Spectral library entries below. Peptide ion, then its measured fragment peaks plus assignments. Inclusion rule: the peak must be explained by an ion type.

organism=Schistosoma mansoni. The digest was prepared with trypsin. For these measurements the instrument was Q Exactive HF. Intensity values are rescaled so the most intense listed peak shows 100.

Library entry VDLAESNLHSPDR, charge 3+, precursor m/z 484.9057
102.0552;14.0 "E immonium" / 110.0715;48.9 "H immonium" /
175.1186;100.0 "y1" / 187.1073;34.6 "a2" /
215.1024;21.1 "b2" / 387.1972;13.6 "y3" /
474.2296;72.5 "y4" / 611.2891;95.9 "y5" /
724.3774;38.4 "y6" / 925.4467;68.4 "y8" /
1054.4930;15.8 "y9"
Probability: 0.99

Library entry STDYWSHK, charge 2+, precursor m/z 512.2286
84.0811;100.0 "K-NH3 immonium" / 88.0396;80.2 "D immonium" /
110.0713;22.0 "H immonium" / 129.1021;95.4 "y1-H2O" /
130.0861;63.9 "y1-NH3" / 136.0754;25.2 "Y immonium" /
147.1122;86.2 "y1" / 161.0918;45.5 "a2" /
171.0761;76.2 "b2-H2O" / 189.0865;41.8 "b2" /
266.1603;20.9 "y2-H2O" / 284.1711;23.6 "y2" /
286.1029;18.2 "b3-H2O" / 371.2028;46.4 "y3" /
557.2823;46.1 "y4" / 720.3423;36.4 "y5" /
835.3698;77.5 "y6"
Probability: 0.99

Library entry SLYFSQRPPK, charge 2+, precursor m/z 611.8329
130.0859;4.4 "y1-NH3" / 136.0755;58.5 "Y immonium" /
147.1126;6.0 "y1" / 173.1282;42.9 "a2" /
201.1233;21.3 "b2" / 244.1651;4.4 "y2" /
341.2175;13.3 "y3" / 364.1861;11.6 "b3" /
372.1984;4.3 "internal SQR" / 519.2668;4.9 "internal FSQR" /
625.3793;9.6 "y5" / 712.4082;76.2 "y6" /
859.4771;100.0 "y7" / 882.4475;5.8 "b7" /
1022.5418;81.4 "y8"
Probability: 0.99